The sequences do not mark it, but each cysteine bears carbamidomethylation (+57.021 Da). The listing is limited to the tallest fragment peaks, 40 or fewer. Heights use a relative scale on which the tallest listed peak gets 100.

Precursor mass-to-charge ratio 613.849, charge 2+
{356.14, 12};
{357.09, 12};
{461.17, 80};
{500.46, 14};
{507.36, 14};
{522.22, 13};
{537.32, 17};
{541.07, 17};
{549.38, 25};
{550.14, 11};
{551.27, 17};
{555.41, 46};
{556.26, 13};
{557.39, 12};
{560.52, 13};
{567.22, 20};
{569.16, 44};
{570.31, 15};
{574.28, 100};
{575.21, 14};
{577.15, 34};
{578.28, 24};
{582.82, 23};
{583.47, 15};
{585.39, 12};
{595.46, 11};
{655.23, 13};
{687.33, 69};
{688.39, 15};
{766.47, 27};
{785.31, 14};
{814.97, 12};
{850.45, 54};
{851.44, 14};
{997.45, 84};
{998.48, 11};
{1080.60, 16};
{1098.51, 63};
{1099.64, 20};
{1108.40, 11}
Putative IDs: {"KTFYIIGQTR": "99%"}
Mods: none; Elemental formula: C57H91N15O15; Cleavages seen: 6 of 9; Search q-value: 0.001; Protein match: Myosin-3 (MYO3, P36006); Protein's organism: Saccharomyces cerevisiae; Observed mass: 1225.683 Da; Stretches of unproven order: G7-R10
What each peak is: 574.28 = y5, 997.45 = y8, 461.17 = y4, 687.33 = y6, 1098.51 = y9, 850.45 = y7, 766.47 = b6, 1099.64 = y9 13C, 688.39 = y6 13C, 851.44 = y7 13C, 575.21 = y5 13C, 522.22 = b4-H2O, 998.48 = y8 13C

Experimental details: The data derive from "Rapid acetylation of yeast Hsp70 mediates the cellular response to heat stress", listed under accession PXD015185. Species: Saccharomyces cerevisiae. The study asks whether the yeast Hsp70 chaperone Ssa1 is differentially post-translationally modified after heat shock. Ssa1 from unstressed and heat-shocked (37 °C, 30 min) cells was analysed by LC-MS/MS. Interactomes of acetylation-mimic (4Q) and non-acetylatable (4R) Ssa1 mutants were compared by 18O-labelling quantitative proteomics. Digestion of the proteins employed trypsin. Fragment m/z values are accurate only to about 0.5.